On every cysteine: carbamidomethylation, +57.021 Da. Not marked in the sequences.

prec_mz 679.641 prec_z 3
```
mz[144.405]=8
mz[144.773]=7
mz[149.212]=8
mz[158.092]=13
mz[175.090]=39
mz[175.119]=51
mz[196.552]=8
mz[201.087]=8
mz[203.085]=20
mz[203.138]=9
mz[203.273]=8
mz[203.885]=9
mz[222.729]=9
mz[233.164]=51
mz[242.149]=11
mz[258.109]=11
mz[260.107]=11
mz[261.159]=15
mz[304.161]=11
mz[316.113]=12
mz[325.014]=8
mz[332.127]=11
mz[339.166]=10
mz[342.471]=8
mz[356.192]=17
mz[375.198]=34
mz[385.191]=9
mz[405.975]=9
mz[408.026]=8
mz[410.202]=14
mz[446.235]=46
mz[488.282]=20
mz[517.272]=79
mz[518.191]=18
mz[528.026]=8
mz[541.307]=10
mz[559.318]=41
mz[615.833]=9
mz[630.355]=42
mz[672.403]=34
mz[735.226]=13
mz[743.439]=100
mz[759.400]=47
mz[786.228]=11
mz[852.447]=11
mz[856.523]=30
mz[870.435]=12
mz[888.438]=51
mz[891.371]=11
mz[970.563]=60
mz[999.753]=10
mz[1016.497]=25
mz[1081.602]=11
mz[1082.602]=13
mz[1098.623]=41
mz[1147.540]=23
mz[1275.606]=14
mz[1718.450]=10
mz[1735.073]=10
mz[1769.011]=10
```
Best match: AMEADMLQMQEELAAAER - 0.99
PTMs: none | Elemental formula: C82H137N23O31S3 | Explained intensity: 46% | Bonds covered: 14 of 17 | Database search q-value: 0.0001 | Source protein: Myosin-9 (MYH9, A0A671YF00) | Protein positions: 1689-1706 | Order not fixed by the main ion series: A1-M2, A4-D5, M6-L7
Marked peaks:
y1-NH3 158.092
a2 175.090
y1 175.119
internal EA 201.087
b2 203.085
internal LQ 242.149
internal QE 258.109
internal QM 260.107
y2 304.161
internal EAD 316.113
b3 332.127
y3 375.198
y4 446.235
y5 517.272
b5 518.191
y6 630.355
y7 759.400
y8-H2O 870.435
y8 888.438
y9 1016.497
y10 1147.540
y11 1275.606
Likely also present: FLQNLALALAER, charge 2, m/z 679.89; its peaks: b2 261.159, y4 488.282, y5 559.318, y6 672.403, y7 743.439, y8 856.523, y9 970.563, y10 1098.623

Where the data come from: Origin (species): Sparus aurata. Enzyme used for proteolysis: trypsin. Measured on Q Exactive.